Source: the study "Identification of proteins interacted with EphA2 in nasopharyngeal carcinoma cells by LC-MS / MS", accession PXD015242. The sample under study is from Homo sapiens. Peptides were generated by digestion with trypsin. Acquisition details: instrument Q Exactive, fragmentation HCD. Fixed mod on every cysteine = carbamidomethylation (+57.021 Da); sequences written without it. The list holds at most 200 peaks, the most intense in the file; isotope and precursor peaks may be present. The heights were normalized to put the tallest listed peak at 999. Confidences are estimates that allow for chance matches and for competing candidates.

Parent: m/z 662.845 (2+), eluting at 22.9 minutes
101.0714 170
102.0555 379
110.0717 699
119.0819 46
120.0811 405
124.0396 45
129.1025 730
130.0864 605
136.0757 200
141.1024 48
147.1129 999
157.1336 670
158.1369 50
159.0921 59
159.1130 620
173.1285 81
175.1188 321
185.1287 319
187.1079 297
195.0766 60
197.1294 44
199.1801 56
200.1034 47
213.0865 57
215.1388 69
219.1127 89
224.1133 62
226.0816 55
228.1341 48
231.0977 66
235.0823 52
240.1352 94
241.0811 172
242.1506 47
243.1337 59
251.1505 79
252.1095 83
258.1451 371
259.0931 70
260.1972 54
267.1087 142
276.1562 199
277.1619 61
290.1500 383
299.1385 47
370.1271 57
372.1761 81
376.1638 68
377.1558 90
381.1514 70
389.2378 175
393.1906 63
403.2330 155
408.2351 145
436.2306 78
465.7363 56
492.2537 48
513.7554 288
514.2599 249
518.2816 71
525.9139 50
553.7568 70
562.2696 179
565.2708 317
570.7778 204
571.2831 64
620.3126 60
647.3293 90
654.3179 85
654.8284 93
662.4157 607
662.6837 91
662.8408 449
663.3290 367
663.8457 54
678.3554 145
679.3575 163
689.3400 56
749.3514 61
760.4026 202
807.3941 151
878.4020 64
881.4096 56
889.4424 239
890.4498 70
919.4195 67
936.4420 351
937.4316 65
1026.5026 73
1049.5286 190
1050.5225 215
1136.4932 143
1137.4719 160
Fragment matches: 147.1129 is y1; 276.1562 is y2; 389.2378 is y3; 518.2816 is y4; 647.3293 is y5; 760.4026 is y6; 889.4424 is y7; 1026.5026 is y8; 513.7554 is y8²⁺; 570.7778 is y9²⁺; 185.1287 is b2; 436.2306 is b4; 565.2708 is b5; 678.3554 is b6; 807.3941 is b7; 936.4420 is b8; 1049.5286 is b9; 129.1025 is y1-H2O; 130.0864 is y1-NH3; 258.1451 is y2-H2O; 562.2696 is y9-NH3²⁺; 919.4195 is b8-NH3; 157.1336 is a2; 408.2351 is a4; 654.3179 is p-NH3²⁺; 662.8408 is p²⁺; 215.1388 is int. EI-CO; 224.1133 is int. NH-CO; 228.1341 is int. LN; 231.0977 is int. EE-CO; 241.0811 is int. EE-H2O; 243.1337 is int. EI; 252.1095 is int. NH; 259.0931 is int. EE; 267.1087 is int. HE; 372.1761 is int. EIE; 381.1514 is int. NHE; 102.0555 is imm(E); 110.0717 is imm(H); 158.1369 is a2 M+1; 277.1619 is y2 M+1; 514.2599 is y8²⁺ M+1; 571.2831 is y9²⁺ M+1; 890.4498 is y7 M+1
Proposed peptide: ALNHEIEELEK 0.99
Chemical formula: C57H93N15O21 | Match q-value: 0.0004 | Order not fixed by the main ion series: A1-L2